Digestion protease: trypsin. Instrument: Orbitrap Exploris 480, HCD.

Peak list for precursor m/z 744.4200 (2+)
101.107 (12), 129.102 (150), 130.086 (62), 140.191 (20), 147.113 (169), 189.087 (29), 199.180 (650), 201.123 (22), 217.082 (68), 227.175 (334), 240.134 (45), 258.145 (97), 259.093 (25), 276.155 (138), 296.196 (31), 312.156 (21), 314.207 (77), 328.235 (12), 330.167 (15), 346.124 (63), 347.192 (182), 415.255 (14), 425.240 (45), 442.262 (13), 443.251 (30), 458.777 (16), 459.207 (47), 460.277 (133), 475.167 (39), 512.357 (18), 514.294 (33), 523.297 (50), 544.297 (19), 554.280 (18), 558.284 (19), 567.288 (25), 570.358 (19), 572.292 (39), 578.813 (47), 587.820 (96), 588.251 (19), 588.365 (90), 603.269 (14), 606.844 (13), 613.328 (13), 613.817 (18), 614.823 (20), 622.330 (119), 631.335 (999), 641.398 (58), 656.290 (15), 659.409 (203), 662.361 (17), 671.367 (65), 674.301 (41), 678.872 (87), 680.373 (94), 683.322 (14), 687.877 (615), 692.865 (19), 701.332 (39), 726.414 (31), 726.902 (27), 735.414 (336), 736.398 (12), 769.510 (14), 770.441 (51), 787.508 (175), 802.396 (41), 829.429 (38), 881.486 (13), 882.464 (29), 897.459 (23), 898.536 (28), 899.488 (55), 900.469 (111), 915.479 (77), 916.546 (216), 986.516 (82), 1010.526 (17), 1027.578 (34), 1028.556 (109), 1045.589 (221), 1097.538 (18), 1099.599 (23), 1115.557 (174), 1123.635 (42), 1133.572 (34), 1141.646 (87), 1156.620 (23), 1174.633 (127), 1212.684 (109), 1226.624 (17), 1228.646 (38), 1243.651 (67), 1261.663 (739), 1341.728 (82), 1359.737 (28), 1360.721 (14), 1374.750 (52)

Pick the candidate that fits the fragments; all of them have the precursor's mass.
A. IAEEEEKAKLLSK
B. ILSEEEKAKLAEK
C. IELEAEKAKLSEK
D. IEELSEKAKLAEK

B (ILSEEEKAKLAEK). Number of matched b and y ions: 5 for A, 29 for B, 8 for C and 21 for D.

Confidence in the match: 0.99
Peak assignments: y1 = 147.113, y2 = 276.155, y3 = 347.192, y4 = 460.277, y6 = 659.409, y7 = 787.508, y8 = 916.546, y8(2+) = 458.777, y9 = 1045.589, y9(2+) = 523.297, y10 = 1174.633, y10(2+) = 587.820, y11 = 1261.663, y11(2+) = 631.335, y12 = 1374.750, y12(2+) = 687.877, b2 = 227.175, b3 = 314.207, b4 = 443.251, b5 = 572.292, b6 = 701.332, b7 = 829.429, b8 = 900.469, b9 = 1028.556, b10 = 1141.646, b11 = 1212.684, b11(2+) = 606.844, b12 = 1341.728, b12(2+) = 671.367, y1-H2O = 129.102, y1-NH3 = 130.086, y2-H2O = 258.145, y3-NH3 = 330.167, y4-H2O = 442.262, y5-H2O = 570.358, y6-H2O = 641.398, y8-H2O = 898.536, y9-H2O = 1027.578, y9-H2O(2+) = 514.294, y10-H2O = 1156.620, y10-H2O(2+) = 578.813, y11-H2O = 1243.651, y11-H2O(2+) = 622.330, y12-H2O(2+) = 678.872, b3-H2O = 296.196, b4-H2O = 425.240, b5-H2O = 554.280, b6-H2O = 683.322, b8-H2O = 882.464, b10-H2O = 1123.635, b12-H2O(2+) = 662.361, a2 = 199.180, a4 = 415.255, a5 = 544.297, precursor-H2O(2+) = 735.414, int SE-CO = 189.087, int LS = 201.123, int SE = 217.082, int EE = 259.093, int KAK = 328.235, int SEE = 346.124, int LSEE = 459.207, int SEEE = 475.167, imm K = 101.107